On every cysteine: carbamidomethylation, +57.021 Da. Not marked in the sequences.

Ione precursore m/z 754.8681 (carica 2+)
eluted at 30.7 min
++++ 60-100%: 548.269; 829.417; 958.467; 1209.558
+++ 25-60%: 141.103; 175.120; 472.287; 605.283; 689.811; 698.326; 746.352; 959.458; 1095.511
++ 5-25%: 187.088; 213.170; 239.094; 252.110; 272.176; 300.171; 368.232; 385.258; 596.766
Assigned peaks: y1 at 175.120; y3 at 385.258; y4 at 472.287; y7 at 829.417; y8 at 958.467; y9 at 1095.511; y9^2 at 548.269; y10 at 1209.558; y10^2 at 605.283; y11^2 at 698.326; b2 at 300.171; y3-NH3 at 368.232; y10-NH3^2 at 596.766; y11-NH3^2 at 689.811; a2 at 272.176; precursor-NH3^2 at 746.352; int NH at 252.110
Sequences that fit: {"IWNHENNESPLR": 0.99}
Formula: C65H97N21O21
Monoisotopic mass: 1507.7168 Da
Matched intensity: 85%
Bonds covered: 8 of 11
From protein: Ferrochelatase (hemH, P0A3D8)
Protein's organism: Brucella abortus
Measured neutral mass: 1507.722 Da
Residues whose order the peaks leave open: N6-E8, P10-L11

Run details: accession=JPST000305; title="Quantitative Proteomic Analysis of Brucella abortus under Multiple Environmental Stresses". The biological source of the sample is Brucella abortus. Sample details: strain: 104-M; material: cells. Proteolysis: trypsin. The data come from Q Exactive.